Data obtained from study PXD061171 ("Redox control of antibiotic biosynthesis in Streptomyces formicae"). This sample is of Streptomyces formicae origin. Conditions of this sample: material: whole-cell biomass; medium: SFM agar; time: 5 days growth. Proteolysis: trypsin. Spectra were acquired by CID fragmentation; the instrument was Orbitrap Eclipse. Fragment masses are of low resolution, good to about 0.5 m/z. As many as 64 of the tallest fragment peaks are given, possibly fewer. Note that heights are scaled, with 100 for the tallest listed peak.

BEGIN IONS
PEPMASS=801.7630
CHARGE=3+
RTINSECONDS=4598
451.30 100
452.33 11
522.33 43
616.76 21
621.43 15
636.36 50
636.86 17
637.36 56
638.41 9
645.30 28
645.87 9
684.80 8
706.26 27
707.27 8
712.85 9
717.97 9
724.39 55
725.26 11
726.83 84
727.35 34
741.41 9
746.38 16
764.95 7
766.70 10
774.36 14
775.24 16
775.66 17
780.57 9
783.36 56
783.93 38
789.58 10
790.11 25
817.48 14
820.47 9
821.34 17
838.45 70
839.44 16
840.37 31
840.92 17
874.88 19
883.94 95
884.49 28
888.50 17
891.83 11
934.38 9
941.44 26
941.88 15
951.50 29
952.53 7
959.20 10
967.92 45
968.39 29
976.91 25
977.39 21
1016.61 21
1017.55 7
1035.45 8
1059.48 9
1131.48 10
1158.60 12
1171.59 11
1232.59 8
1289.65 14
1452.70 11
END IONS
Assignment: [+304.2071]-VQDVAAQDTGYINSWK[+304.2071]
Confidence: 99%
Calculated monoisotopic mass: 2402.2727 Da
Intensity explained: 63%
Cleavages seen: 12 of 15
Neutral mass: 2402.267 Da
Order not shown by the fragments: V1-V4
Fragment ions:
ion	m/z
y1	451.30
y1 13C	452.33
b9^2	616.76
y8^2	636.86
y2	637.36
y2 13C	638.41
b10^2	645.30
b11-H2O^2	717.97
y3	724.39
y3 13C	725.26
b11^2	726.83
b4	746.38
b12-H2O^2	774.36
b12^2	783.36
b5	817.48
y4-H2O or y12-H2O^2	820.47
y4	838.45
y4 13C	839.44
b13^2	840.37
b14-H2O^2	874.88
b14^2	883.94
b6	888.50
y5	951.50
y5 13C	952.53
b15-H2O^2	967.92
b15^2	976.91
b7	1016.61
b7 13C	1017.55
b8	1131.48
y7	1171.59
b9	1232.59
b10	1289.65
b11	1452.70